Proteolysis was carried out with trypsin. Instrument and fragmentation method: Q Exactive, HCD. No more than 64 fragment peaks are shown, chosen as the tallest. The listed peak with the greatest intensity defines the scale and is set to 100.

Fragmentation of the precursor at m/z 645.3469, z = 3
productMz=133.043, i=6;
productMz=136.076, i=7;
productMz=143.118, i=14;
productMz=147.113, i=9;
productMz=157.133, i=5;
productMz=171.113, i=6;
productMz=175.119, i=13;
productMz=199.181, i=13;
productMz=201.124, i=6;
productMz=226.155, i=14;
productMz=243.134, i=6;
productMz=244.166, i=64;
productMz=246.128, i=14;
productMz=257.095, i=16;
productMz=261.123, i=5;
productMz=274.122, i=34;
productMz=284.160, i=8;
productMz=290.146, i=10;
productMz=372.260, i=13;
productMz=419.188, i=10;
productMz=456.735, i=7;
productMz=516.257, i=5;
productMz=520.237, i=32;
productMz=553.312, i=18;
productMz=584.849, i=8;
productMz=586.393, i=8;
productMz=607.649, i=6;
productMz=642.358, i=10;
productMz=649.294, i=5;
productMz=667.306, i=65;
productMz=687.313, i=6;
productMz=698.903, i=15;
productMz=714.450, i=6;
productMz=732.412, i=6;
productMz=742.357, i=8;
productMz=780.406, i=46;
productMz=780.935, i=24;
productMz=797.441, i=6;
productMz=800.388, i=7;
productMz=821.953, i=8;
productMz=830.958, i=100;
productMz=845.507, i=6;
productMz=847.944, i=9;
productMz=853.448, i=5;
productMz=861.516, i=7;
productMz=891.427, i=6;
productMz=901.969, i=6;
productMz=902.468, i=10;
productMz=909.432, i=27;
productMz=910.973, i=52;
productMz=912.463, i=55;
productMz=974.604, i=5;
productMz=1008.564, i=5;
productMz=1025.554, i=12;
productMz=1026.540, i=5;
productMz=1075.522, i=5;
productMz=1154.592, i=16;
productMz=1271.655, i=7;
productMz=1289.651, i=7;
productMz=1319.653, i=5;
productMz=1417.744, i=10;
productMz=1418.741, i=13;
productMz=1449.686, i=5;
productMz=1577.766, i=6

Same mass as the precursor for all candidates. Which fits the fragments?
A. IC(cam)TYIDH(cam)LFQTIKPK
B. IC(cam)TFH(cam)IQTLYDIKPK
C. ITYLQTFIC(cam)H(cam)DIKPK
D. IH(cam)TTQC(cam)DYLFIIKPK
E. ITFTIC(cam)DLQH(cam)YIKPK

Best fit: A
Count of matched b and y ions: 14 for A, 8 for B, 5 for C, 5 for D and 5 for E.

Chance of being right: 0.85
Competing matches: IC(cam)TYID(cam)HLFQTIKPK (confidence 0.05)
Marked peaks, assuming the first: y1 at 147.11; y2 at 244.17; y3 at 372.26; y5 at 586.39; y6 at 714.45; y7 at 861.52; y8 at 974.60; y9^2 at 584.85; y10^2 at 642.36; y11^2 at 698.90; y13^2 at 830.96; y14^2 at 910.97; y14^3 at 607.65; b2 at 274.12; b11 at 1449.69; y2-H2O at 226.16; y13-H2O^2 at 821.95; y14-H2O^2 at 901.97; a2 at 246.13; imm. C(cam) at 133.04; imm. Y at 136.08; y14-H2O^2 isotope at 902.47